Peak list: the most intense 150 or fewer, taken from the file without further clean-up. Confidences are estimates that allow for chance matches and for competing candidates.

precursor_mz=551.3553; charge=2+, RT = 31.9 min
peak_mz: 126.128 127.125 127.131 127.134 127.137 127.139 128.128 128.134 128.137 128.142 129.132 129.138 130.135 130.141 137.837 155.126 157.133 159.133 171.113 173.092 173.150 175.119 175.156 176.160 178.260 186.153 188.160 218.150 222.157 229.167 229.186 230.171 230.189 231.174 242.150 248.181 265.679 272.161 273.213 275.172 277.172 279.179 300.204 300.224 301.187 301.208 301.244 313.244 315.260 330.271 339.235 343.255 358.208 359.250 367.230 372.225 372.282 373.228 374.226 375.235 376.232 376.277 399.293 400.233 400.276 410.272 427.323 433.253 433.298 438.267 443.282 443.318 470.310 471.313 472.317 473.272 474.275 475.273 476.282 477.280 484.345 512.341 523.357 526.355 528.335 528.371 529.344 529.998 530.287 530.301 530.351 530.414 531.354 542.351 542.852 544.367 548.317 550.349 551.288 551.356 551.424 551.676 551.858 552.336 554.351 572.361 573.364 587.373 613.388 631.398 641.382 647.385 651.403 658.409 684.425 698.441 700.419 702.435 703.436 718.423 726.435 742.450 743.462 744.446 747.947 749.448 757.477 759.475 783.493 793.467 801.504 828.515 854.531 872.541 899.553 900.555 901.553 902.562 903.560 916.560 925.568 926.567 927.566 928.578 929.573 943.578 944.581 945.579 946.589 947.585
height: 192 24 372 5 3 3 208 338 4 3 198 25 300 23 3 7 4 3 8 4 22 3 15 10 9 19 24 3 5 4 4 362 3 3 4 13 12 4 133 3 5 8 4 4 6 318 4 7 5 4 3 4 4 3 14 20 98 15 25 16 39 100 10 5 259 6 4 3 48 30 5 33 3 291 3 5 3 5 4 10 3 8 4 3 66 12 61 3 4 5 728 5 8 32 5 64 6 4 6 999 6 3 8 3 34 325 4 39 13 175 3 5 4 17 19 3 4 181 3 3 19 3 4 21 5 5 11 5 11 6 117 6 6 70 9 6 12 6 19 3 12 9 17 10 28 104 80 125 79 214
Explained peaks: y1 376.277, y2 433.298, y3 530.351, y4 631.398, y5 702.435, y6 801.504, b1 301.208, b2 400.276, b3 471.313, b4 572.361, b6 726.435, y1-NH3 359.250, y3-H2O 512.341, y4-H2O 613.388, y5-H2O 684.425, y6-H2O 783.493, b4-H2O 554.351, b5-H2O 651.403, a1 273.213, a2 372.282, a3 443.318, a4 544.367, a6 698.441, prec-H2O(2+) 542.351, prec(2+) 551.356, internal VA 171.113, internal AT 173.092, internal VAT 272.161, tag ion 230.171, reporter ion 126.128, reporter ion 127.125, reporter ion 127.131, reporter ion 127.134, reporter ion 127.137, reporter ion 127.139, reporter ion 128.128, reporter ion 128.134, reporter ion 128.137, reporter ion 128.142, reporter ion 129.132, reporter ion 129.138, reporter ion 130.135, reporter ion 130.141, tag ion 13C 231.174, b3 13C 472.317, y3 13C 531.354, prec-H2O(2+) 13C 542.852, prec(2+) 13C 551.858, b4 13C 573.364, y5 13C 703.436
Possible sequences:
1) [TMT6plex]-AVATPGK[TMT6plex] - near certain
Formula: C44[13C]8H90N10[15N]2O13 | Theoretical neutral mass: 1100.6959 Da | Matched intensity: 79% | Backbone bonds with an ion: 6 of 6 | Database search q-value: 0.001 | Neutral mass: 1100.696 Da | Residues whose order the peaks leave open: none

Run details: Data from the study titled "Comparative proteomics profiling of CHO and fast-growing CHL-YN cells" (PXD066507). The sample derives from Cricetulus griseus. The study compares the proteomes of antibody-producing Chinese hamster lung (CHL-YN) cells, antibody-producing CHO-K1 cells and Chinese hamster lung tissue. The aim is to find which features of the fast-growing CHL-YN host come from the tissue and which are unique to the cell line. Biological triplicates of each group were TMT10plex-labelled, pooled and fractionated into 24 fractions, so each run holds all groups. Conditions of this sample: tmt channels: CHO-K1-IgG cells, CHL-YN-IgG cells, lung tissue (triplicates); fraction: 12. Proteolysis: trypsin. Instrument and fragmentation method: Orbitrap Fusion Lumos, HCD.